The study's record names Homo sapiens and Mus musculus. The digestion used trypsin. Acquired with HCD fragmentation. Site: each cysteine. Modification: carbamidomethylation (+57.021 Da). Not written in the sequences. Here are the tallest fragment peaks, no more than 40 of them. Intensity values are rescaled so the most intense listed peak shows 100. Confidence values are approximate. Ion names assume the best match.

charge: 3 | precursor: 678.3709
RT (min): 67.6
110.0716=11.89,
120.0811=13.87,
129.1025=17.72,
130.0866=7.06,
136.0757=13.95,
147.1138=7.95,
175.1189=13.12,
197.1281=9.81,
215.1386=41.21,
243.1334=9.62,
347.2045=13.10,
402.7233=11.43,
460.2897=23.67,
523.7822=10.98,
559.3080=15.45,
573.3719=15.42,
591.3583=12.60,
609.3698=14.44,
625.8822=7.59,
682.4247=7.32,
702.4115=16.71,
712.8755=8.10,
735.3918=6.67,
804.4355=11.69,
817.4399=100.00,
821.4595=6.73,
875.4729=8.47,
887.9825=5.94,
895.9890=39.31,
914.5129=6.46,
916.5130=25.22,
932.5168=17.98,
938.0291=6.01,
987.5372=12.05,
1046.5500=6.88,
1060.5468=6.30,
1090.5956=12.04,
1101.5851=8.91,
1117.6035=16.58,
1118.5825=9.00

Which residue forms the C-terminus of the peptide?
That is arginine (R).

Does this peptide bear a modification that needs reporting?
No, nothing to report.

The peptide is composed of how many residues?
18 residues long.

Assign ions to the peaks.
175.1189 [y1], 347.2045 [y3], 460.2897 [y4], 573.3719 [y5], 702.4115 [y6], 817.4399 [y7], 916.5130 [y8], 987.5372 [y9], 1101.5851 [y10], 712.8755 [y13^2+], 895.9890 [y16^2+], 243.1334 [b2], 609.3698 [b5], 932.5168 [b8], 1046.5500 [b9], 523.7822 [b9^2+], 1117.6035 [b10], 559.3080 [b10^2+], 591.3583 [b5-H2O], 914.5129 [b8-H2O], 215.1386 [a2]

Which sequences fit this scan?
* ELPRIPPENAVDEILTAR (near certain)

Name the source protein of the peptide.
Phosphoprotein associated with glycosphingolipid-enriched microdomains 1 (Pag1, Q3U1F9, Mus musculus), residues 134 to 151.

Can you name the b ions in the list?
b2, b5, b8, b9 and b10.

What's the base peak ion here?
The peak at m/z 817.4399 is assigned to y7, which represents the last 7 residues (DEILTAR), charge 1+.